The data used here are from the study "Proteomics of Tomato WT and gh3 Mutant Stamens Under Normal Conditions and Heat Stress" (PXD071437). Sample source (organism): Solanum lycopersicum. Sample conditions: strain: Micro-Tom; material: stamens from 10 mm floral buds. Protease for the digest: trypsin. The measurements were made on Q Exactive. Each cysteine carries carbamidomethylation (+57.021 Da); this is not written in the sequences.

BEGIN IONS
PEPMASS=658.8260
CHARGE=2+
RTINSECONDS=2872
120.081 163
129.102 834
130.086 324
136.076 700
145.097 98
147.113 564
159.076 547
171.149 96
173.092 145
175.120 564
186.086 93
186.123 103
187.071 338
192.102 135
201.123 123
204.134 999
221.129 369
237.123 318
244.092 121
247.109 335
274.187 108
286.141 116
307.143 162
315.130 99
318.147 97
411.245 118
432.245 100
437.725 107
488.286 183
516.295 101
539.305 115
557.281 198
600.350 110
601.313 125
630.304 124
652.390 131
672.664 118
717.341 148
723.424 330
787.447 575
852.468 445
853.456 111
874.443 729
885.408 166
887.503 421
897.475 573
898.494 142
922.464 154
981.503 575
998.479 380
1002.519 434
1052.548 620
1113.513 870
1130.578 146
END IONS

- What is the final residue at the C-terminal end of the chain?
  Lysine [K].

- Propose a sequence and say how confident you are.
  DAQDAIRDLDGK (confident)

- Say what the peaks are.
  - y1-H2O, 129.10
- y1-NH3, 130.09
- y1, 147.11
- a2, 159.08
- y2-H2O, 186.12
- b2, 187.07
- y2, 204.13
- int LDG, 286.14
- b3, 315.13
- y4, 432.25
- y10-NH3 2+, 557.28
- y11 2+, 601.31
- b8, 885.41
- y8, 887.50
- b9, 998.48
- y9, 1002.52
- b10, 1113.51
- y10, 1130.58

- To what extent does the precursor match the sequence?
  The theoretical value, m/z 658.8257, yields a relative error of +0.5 ppm.

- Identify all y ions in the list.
  y1, y2, y4, y8, y9, y10 and y11.

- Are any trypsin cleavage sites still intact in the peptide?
  Count: 1. Location: after R7.

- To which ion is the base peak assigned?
  The m/z 204.134 peak is y2, meaning the last 2 residues (GK), charge 1+.